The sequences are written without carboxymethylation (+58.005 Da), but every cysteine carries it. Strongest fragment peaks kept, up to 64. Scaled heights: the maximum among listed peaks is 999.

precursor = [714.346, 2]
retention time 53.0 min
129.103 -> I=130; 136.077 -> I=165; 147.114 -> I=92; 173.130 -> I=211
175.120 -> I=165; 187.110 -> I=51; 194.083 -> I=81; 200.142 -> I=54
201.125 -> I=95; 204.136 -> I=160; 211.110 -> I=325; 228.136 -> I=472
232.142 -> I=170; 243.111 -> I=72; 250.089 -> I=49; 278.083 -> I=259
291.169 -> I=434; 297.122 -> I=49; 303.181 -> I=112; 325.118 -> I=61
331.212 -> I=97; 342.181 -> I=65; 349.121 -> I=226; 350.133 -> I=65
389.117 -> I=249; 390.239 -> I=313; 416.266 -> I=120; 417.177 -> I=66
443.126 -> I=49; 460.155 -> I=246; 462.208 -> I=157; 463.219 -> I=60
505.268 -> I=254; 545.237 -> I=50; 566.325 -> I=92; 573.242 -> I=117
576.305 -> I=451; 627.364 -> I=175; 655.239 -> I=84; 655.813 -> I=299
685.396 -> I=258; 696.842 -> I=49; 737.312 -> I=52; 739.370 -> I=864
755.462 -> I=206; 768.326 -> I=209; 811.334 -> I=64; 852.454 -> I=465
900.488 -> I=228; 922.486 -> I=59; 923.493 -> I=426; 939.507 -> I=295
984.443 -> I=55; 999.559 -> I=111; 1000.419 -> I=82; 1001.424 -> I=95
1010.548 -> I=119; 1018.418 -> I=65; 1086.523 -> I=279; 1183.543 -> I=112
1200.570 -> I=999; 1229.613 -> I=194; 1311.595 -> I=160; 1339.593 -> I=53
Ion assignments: 1200.570 [y11], 739.370 [y7], 228.136 [b2], 852.454 [y8], 576.305 [y6], 291.169 [y3], 923.493 [y9], 211.110 [b2-NH3], 390.239 [y4], 655.813 [y12-H2O^2], 1086.523 [y10], 278.083 [int NM[Dioxidation]], 505.268 [y5], 349.121 [int NM[Dioxidation]A], 136.077 [Imm-Y], 1311.595 [y12-NH3], 204.136 [y2], 462.208 [int NM[Dioxidation]AL], 129.103 [y1-H2O], 1183.543 [y11-NH3], 147.114 [y1], 243.111 [int QN], 342.181 [b3], 200.142 [a2], 187.110 [y2-NH3], 250.089 [int NM[Dioxidation]-CO]
What it could be:
1. VQNM[Dioxidation]ALYADVSGK (confidence 0.90)
Chemical formula: C60H98N16O22S
Share of listed intensity explained: 61%
Bonds covered: 11 of 12
Protein match: Translocon-associated protein subunit delta (SSR4, A0A8D1G4K6)
Position in protein: 61-73
Organism: Sus scrofa
Precursor neutral mass: 1426.677 Da
Order not fixed by the main ion series: V1-Q2

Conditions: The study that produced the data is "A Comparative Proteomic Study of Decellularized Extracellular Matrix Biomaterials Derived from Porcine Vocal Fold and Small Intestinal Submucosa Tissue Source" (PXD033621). Sample from Sus scrofa. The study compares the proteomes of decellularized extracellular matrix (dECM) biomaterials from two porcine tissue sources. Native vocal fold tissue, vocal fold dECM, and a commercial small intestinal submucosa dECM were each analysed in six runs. Peptides were generated by digestion with trypsin. The experiment used Orbitrap Fusion as its mass spectrometer.